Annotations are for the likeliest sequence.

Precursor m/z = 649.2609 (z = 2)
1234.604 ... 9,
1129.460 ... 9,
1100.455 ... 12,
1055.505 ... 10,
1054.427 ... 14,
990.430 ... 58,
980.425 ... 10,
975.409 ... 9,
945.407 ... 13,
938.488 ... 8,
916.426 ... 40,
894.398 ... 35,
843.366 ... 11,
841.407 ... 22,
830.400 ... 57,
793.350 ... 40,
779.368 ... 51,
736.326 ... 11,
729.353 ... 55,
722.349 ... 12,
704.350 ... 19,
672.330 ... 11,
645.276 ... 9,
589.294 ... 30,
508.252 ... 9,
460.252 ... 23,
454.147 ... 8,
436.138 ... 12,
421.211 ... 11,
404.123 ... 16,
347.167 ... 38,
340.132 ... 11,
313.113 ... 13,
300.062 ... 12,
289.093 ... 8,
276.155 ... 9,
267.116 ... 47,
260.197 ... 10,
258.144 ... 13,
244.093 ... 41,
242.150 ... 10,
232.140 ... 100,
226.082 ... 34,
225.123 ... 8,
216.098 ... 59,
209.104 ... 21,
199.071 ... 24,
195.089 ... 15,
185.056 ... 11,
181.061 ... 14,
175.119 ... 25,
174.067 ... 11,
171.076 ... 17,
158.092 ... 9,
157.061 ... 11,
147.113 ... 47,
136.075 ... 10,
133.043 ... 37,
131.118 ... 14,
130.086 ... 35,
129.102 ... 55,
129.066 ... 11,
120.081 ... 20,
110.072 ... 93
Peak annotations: y1 +R = 175.119, y2 +G = 232.140, y3 +D = 347.167, y4 +I = 460.252, y5 +E = 589.294, y6 +M(+15.99) = 736.326, y7 +G = 793.350, y8 +T = 894.398, y9 +C(+57.02) = 1054.427, b2 +NE = 244.093, b3 +C(+57.02) = 404.123, y1-NH3 = 158.092, y6-CH4SO = 672.330, y7-CH4SO = 729.353, y8-CH4SO = 830.400, y9-CH4SO = 990.430, b2-H2O = 226.082, a2 = 216.098, imm C(cam) = 133.043
Rank 1: NEC(+57.02)TGM(+15.99)EIDGR
Confidence: 0.99
Could also be: nothing close
PTMs: carbamidomethylation on C3 and oxidation on M6 | Formula: C48H80N16O22S2 | Calculated monoisotopic mass: 1296.5075 Da | Share of listed intensity explained: 45% | Bond coverage: 9 of 10 | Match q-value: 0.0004 | Measured neutral mass: 1296.507 Da | Order not shown by the fragments: N1-E2

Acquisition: The study's record names Spodoptera frugiperda and Trichoplusia ni. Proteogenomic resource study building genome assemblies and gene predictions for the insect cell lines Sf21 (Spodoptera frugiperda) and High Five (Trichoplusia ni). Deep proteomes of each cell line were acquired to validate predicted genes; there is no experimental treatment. The sample: strain: Sf21; material: cells; extract: tryptic peptides, high pH reversed-phase prefractionated; method: MaxQuant Andromeda peak list, HCD FTMS. Digestion was done with trypsin. Peaks come from MaxQuant's processed lists, in which most multiply charged fragments are given as 1+.